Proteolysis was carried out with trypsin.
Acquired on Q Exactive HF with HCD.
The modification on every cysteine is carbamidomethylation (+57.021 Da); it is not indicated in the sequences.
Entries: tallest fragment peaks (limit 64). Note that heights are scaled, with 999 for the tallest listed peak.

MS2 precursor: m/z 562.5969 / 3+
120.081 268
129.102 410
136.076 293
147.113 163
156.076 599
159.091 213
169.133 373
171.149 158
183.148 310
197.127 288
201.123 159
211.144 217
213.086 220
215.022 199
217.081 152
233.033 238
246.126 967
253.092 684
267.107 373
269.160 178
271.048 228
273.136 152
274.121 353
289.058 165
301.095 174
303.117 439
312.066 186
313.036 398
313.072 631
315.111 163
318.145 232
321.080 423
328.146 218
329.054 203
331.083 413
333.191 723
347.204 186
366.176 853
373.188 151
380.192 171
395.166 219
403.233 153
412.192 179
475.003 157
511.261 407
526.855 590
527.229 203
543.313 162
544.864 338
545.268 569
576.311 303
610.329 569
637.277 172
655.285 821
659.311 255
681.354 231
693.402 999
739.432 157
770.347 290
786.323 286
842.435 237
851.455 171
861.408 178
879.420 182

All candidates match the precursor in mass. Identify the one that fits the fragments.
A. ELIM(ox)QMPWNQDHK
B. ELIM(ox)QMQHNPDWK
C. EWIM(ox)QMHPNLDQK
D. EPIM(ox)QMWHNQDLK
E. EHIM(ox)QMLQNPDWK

Option E. b and y ions that find a matching peak: 2 for A, 6 for B, 2 for C, 2 for D and 12 for E.

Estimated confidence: confident
Identified fragments: 129.102 y1-18; 147.113 y1; 159.091 immonium W; 267.107 b2; 273.136 y4(2+); 328.146 b5(2+); 333.191 y2; 373.188 internal-QML; 380.192 b3; 527.229 b4; 545.268 y4; 637.277 b5-18; 655.285 b5; 659.311 y5; 770.347 b12(2+); 786.323 b6